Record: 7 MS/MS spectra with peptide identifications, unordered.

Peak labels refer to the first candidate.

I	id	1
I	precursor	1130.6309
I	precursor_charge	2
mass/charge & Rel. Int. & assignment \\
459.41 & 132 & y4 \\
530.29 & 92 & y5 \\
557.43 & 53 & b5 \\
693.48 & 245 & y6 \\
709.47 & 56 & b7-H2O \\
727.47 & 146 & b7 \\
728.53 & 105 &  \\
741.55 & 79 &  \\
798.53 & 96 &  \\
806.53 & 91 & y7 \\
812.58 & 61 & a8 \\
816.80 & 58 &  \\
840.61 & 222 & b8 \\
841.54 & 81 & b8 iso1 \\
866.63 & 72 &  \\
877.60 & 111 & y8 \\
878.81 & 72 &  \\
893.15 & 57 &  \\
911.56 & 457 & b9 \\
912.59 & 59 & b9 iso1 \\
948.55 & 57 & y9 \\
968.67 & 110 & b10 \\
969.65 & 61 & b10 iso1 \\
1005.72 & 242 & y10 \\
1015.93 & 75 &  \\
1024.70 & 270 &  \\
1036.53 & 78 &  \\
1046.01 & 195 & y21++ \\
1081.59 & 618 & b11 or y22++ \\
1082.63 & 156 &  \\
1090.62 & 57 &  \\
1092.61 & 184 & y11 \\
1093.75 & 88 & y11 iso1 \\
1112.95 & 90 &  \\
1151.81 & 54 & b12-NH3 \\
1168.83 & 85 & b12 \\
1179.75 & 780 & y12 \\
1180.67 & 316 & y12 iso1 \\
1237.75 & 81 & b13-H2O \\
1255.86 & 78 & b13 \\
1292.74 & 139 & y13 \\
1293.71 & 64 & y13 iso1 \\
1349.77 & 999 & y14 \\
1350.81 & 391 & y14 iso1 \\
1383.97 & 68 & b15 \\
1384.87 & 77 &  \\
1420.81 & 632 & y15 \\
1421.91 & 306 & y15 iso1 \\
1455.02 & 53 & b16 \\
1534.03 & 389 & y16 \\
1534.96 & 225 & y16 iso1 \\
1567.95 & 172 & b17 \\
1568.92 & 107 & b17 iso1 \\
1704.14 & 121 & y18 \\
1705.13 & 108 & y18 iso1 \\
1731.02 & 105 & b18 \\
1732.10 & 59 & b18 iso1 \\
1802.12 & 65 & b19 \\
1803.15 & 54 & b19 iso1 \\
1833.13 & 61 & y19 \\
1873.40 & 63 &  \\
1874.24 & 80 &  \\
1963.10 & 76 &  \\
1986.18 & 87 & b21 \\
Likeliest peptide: VAKEEGILAGISSGAAIYAAIQK [0.99]
Calculated mass: 2259.2474 Da

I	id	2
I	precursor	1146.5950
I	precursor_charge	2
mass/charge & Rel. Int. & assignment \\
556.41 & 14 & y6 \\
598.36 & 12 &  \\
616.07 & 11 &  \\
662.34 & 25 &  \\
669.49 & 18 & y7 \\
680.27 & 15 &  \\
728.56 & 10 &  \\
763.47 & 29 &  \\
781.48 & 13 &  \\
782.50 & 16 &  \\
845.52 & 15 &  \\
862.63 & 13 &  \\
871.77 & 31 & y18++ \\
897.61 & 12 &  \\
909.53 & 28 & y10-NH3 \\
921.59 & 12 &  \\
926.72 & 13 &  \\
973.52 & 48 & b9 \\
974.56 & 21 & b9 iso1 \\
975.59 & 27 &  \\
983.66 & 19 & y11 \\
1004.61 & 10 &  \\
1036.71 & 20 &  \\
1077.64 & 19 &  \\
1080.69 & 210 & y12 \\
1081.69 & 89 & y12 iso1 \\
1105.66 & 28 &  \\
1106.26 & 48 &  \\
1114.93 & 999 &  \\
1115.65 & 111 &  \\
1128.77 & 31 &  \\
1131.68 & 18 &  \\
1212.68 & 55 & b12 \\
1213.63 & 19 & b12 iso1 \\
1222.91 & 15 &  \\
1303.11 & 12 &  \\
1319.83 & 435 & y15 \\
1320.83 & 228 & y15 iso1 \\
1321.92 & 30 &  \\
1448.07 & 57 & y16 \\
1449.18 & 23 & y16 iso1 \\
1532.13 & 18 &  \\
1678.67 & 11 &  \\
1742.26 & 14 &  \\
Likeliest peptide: YGSGSVFM[+15.9949]KPAAPGTGVIAGGPVR [0.90]
Calculated mass: 2291.1732 Da

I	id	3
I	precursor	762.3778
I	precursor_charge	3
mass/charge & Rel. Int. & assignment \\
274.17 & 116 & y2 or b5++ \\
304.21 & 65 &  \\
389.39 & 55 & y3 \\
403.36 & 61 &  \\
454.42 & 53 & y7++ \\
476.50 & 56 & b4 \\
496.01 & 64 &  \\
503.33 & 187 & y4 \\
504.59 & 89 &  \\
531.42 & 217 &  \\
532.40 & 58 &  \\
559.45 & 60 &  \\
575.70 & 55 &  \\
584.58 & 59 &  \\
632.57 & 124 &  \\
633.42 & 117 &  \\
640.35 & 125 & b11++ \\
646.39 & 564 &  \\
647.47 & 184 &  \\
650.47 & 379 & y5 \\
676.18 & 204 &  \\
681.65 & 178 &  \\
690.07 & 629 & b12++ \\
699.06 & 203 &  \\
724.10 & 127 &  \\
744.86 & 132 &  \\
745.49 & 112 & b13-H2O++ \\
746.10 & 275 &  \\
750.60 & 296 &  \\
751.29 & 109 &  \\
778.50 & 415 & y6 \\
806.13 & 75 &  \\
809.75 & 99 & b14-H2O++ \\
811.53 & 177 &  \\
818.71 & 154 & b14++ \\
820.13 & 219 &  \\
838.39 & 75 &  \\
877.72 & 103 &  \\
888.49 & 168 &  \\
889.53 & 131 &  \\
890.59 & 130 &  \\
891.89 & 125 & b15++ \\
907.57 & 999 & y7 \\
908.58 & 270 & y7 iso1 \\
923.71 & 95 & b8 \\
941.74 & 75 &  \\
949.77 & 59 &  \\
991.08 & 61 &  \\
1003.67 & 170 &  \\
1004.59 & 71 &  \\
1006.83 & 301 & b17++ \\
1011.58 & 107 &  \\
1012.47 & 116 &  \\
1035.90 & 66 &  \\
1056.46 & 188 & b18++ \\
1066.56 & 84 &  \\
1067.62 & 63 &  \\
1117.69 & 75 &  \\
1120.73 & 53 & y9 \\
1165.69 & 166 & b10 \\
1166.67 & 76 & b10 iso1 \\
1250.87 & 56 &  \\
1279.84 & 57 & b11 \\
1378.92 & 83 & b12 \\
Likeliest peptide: AKYIADNFLENVEQFNDVR [0.99]
Calculated mass: 2284.1124 Da

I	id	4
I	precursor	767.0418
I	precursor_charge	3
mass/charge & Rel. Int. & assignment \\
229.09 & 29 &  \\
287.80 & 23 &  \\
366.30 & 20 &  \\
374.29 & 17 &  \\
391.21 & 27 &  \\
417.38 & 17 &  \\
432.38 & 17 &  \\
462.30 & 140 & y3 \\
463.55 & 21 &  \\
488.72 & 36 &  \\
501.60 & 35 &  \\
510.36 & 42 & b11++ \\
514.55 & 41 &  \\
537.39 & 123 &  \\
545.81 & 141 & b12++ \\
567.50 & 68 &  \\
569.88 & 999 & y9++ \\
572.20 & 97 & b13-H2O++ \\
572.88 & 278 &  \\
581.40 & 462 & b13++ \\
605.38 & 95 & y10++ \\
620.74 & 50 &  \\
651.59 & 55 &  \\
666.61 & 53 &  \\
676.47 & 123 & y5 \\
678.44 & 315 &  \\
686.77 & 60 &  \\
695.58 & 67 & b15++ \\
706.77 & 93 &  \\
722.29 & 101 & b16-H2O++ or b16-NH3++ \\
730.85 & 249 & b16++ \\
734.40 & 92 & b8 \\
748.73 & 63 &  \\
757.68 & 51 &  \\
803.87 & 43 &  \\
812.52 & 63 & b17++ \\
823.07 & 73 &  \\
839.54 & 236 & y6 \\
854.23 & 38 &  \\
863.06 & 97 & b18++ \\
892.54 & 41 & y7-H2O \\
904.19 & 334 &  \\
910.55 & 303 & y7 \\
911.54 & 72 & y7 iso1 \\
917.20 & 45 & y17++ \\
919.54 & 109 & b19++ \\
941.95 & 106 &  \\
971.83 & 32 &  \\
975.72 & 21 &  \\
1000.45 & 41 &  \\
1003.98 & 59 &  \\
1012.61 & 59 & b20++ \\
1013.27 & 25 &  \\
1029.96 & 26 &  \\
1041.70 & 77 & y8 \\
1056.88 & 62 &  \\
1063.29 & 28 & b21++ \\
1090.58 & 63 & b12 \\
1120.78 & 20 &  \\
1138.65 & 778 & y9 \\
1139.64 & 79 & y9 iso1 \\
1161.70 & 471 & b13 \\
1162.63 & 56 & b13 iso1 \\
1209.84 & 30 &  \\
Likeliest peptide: ANSGHPGLPMGAAPMAYTLWTR [0.99]
Calculated mass: 2298.1038 Da

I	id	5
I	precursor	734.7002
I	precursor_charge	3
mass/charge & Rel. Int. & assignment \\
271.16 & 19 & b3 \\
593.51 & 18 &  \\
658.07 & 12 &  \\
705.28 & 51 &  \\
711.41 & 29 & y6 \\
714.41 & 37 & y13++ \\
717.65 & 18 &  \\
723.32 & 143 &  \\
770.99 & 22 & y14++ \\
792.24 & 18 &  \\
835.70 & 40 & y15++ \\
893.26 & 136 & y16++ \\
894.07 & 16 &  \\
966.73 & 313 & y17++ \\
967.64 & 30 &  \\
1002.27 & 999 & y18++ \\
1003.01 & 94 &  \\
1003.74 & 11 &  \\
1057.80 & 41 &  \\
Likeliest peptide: AQAFDEILEGMTNAIQHSVK [0.90]
Calculated mass: 2201.0787 Da

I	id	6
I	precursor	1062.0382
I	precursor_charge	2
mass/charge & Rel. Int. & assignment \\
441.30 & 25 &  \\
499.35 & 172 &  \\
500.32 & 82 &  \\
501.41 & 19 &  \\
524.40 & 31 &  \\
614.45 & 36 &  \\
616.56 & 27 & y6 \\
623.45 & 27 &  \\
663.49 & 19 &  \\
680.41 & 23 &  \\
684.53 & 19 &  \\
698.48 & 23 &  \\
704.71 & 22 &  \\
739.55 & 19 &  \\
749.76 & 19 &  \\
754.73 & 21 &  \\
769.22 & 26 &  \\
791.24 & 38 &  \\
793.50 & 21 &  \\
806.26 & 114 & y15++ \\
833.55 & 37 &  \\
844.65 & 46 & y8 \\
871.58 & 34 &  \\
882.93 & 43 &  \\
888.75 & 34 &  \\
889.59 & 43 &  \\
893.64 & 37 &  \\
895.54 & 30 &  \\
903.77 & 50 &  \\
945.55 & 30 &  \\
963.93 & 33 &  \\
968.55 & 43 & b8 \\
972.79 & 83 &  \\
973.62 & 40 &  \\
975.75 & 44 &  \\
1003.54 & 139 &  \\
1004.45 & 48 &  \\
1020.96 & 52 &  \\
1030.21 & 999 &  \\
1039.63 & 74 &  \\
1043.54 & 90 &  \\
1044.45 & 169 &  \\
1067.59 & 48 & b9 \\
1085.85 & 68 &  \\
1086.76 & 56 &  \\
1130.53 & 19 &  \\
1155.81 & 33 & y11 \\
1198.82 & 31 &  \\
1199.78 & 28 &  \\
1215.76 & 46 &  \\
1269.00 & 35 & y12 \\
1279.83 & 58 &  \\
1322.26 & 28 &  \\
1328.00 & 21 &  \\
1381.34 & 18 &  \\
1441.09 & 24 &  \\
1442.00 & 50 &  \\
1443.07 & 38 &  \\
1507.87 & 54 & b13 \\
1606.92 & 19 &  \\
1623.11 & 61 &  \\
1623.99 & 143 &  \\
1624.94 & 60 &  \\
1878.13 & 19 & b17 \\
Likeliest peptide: SYM[+15.9949]DRGELVPDEVTVGIVK [0.90]
Calculated mass: 2122.0616 Da

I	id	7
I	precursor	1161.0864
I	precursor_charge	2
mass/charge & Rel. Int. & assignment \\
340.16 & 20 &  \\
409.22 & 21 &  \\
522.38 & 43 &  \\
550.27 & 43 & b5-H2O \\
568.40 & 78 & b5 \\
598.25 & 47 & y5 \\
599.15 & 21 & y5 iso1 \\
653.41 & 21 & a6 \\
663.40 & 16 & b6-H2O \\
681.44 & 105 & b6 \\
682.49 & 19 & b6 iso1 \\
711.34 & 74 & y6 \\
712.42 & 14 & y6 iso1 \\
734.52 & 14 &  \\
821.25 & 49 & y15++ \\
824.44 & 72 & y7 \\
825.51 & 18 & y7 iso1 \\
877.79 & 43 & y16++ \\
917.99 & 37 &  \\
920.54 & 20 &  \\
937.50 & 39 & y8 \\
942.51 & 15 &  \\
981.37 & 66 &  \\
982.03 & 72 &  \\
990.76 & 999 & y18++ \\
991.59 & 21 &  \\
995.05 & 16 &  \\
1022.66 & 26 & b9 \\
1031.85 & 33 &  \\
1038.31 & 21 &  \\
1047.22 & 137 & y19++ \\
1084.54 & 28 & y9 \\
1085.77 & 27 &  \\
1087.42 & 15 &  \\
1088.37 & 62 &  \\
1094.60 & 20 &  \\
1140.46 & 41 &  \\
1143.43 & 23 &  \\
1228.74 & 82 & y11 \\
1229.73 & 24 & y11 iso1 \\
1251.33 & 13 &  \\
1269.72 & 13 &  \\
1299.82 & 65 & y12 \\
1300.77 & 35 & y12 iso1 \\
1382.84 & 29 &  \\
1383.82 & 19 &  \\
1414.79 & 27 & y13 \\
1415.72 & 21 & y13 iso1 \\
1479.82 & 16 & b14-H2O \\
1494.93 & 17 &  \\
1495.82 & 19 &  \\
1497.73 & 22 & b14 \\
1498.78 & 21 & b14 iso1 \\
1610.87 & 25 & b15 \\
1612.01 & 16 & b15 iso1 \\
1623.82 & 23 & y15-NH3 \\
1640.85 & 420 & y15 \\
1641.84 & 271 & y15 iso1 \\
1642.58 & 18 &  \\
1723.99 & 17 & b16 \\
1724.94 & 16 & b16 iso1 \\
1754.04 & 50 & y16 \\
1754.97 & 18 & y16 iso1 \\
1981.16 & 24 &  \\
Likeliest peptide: IDIPELPEDAGSFLIIHQGEQ [0.99]
Calculated mass: 2320.1587 Da

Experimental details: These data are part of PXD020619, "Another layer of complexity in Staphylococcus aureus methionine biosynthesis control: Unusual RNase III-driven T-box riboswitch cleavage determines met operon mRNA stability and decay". Organism(s): Staphylococcus aureus subsp. aureus str. Newman. The proteins had been digested by trypsin. MS2 resolution: low (0.5 m/z tolerance).